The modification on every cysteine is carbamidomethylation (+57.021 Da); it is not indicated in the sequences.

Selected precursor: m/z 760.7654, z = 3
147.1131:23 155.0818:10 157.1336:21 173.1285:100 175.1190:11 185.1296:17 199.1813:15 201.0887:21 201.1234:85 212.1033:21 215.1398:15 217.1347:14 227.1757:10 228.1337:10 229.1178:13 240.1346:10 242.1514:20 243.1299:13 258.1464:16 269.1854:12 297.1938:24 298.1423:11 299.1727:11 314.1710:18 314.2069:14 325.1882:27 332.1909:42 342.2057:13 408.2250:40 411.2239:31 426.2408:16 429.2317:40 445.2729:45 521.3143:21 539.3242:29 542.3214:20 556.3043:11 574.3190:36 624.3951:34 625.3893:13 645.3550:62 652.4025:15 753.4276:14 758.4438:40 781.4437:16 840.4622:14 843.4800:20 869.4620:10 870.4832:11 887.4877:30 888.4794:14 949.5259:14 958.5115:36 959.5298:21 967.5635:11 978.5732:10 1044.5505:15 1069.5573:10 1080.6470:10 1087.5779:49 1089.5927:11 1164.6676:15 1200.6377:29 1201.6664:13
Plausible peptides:
* SLLDLPGGLTLIEAELAELGQK - very high
Modifications: none
Molecular formula: C102H174N24O34
Error: +5.2 ppm
Share of listed intensity explained: 68%
Bonds covered: 16 of 21
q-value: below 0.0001
Species: Homo sapiens
Measured neutral mass: 2279.274 Da
Order not shown by the fragments: S1-L2, P6-G8, L9-T10, G20-Q21
Fragment annotation:
147.1131	y1
332.1909	y3
445.2729	y4
574.3190	y5
645.3550	y6
758.4438	y7
887.4877	y8
958.5115	y9
1087.5779	y10
1200.6377	y11
201.1234	b2
314.2069	b3
429.2317	b4
542.3214	b5
753.4276	b8
967.5635	b10
1080.6470	b11
258.1464	y2-NH3
556.3043	y5-H2O
314.1710	y6-H2O++
869.4620	y8-H2O
1069.5573	y10-H2O
411.2239	b4-H2O
949.5259	b10-H2O
173.1285	a2
155.0818	PG internal
157.1336	LA-CO internal
185.1296	LA internal
199.1813	LL-CO internal
201.0887	EA internal
212.1033	PGG internal
215.1398	LT internal
227.1757	LL internal
228.1337	GGL internal
229.1178	LD internal
299.1727	LGQ internal
325.1882	LPGG internal

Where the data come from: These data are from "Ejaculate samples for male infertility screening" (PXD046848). Organism(s): Homo sapiens. Sample details: material: spermatozoa; clinical group: healthy normozoospermic fertile. Proteolysis was carried out with trypsin. Spectra from Q Exactive HF.